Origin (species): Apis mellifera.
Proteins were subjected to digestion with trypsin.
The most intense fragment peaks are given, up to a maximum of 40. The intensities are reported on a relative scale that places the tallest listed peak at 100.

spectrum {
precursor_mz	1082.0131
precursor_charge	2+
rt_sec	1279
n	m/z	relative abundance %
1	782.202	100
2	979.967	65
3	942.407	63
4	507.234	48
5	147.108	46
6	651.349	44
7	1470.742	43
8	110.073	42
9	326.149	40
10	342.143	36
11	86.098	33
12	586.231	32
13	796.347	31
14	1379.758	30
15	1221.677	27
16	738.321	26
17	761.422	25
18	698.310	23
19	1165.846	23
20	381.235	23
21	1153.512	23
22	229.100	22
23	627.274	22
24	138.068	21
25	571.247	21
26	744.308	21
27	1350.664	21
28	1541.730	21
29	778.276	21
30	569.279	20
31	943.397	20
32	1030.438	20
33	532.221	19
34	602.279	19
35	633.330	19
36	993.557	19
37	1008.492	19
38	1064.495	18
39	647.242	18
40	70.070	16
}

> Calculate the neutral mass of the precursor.
Result 2162.012 Da; calc: (m/z − 1.00728) × 2.

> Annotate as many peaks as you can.
86.098 [immonium L/I]; 110.073 [immonium H]; 147.108 [y1+]; 342.143 [b3+]; 651.349 [y5+]; 698.310 [b6+]; 796.347 [b7-NH3+]; 942.407 [b8+]; 943.397 [b8+ M+1]; 979.967 [y16++]; 993.557 [y8+]; 1008.492 [y17++]; 1221.677 [y10+]; 1350.664 [y11+]

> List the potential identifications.
FGHNELDEPMLTQPLMYK
Match confidence: 99%

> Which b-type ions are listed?
b3, b6 and b8.